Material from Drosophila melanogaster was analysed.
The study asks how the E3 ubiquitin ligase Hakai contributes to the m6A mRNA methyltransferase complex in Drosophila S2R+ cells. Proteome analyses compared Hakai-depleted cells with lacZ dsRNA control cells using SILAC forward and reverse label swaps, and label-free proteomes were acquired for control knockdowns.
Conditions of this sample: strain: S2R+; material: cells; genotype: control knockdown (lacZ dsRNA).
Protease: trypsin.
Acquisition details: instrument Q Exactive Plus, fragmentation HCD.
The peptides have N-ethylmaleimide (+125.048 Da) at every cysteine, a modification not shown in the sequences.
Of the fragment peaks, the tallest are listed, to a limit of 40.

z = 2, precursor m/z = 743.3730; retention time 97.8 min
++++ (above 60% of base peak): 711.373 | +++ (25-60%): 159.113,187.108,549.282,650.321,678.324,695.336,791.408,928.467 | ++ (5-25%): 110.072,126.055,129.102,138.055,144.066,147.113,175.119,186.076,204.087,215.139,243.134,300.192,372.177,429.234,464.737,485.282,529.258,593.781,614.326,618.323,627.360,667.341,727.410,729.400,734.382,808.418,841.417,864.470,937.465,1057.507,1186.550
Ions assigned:
* 175.119 = y1+ +R
* 549.282 = y5+
* 678.324 = y6+ +E
* 791.408 = y7+ +I
* 928.467 = y8+ +H
* 464.737 = y8++
* 1057.507 = y9+ +E
* 529.258 = y9++
* 1186.550 = y10+ +E
* 593.781 = y10++
* 650.321 = y11++ +L
* 187.108 = b2+ +SV
* 300.192 = b3+ +L
* 429.234 = b4+ +E
* 695.336 = b6+ +EH
* 808.418 = b7+ +I
* 937.465 = b8+ +E
* 485.282 = y5-CH4SO+
* 614.326 = y6-CH4SO+
* 727.410 = y7-CH4SO+
* 864.470 = y8-CH4SO+
* 618.323 = y11-CH4SO++
* 159.113 = a2+
* 667.341 = a6+
* 711.373 = precursor-CH4SO++
* 215.139 = int(LE-CO)
* 243.134 = int(LE)
* 372.177 = int(LEE)
* 110.072 = immonium H
Putative peptide: SVLEEHIEGGM[+15.9949]LR - high, 99%
Theoretical neutral mass: 1484.7293 Da
Matched intensity: 84%
Bonds covered: 8 of 12
Organism: Drosophila melanogaster
Order not fixed by the main ion series: S1-V2, G9-L12